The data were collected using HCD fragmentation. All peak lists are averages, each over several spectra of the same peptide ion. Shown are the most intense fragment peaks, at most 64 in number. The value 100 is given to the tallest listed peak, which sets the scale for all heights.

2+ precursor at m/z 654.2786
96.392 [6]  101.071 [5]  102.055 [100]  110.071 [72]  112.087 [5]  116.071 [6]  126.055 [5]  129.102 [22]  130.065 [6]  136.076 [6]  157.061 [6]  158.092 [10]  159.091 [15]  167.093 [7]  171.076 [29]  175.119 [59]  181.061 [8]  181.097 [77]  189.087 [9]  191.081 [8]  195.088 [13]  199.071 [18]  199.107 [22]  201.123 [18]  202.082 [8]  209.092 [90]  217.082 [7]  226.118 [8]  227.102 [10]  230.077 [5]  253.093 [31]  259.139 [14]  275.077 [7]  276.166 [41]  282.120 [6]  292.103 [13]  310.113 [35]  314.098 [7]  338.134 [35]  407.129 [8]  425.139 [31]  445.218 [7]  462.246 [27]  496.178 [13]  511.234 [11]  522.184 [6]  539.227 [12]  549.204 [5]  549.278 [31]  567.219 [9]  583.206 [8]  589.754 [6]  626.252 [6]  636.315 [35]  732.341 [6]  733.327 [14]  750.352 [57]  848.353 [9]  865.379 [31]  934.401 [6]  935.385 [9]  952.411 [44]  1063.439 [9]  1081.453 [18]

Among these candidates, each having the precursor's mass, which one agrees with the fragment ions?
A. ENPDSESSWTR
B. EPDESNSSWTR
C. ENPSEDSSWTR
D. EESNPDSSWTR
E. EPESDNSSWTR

The peptide is EPESDNSSWTR (E). Totals of matched b and y ions: 6 for A, 9 for B, 6 for C, 6 for D and 11 for E.

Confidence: confident
Assigned peaks:
102.055	a1
209.092	b2-H2O
175.119	y1
750.352	y6
952.411	y8
276.166	y2
338.134	b3-H2O
636.315	y5
865.379	y7
549.278	y4
462.246	y3
199.107	a2
1081.453	y9
199.071	int. ES-H2O
159.091	imm W
733.327	y6-NH3
259.139	y2-NH3
227.102	b2
158.092	y1-NH3
1063.439	y9-H2O
935.385	y8-NH3
189.087	int. ES-CO
848.353	y7-NH3
202.082	int. NS
217.082	int. ES
445.218	y3-NH3
589.754	y10++
732.341	y6-H2O
934.401	y8-H2O
112.087	imm R-NH3
230.077	int. DN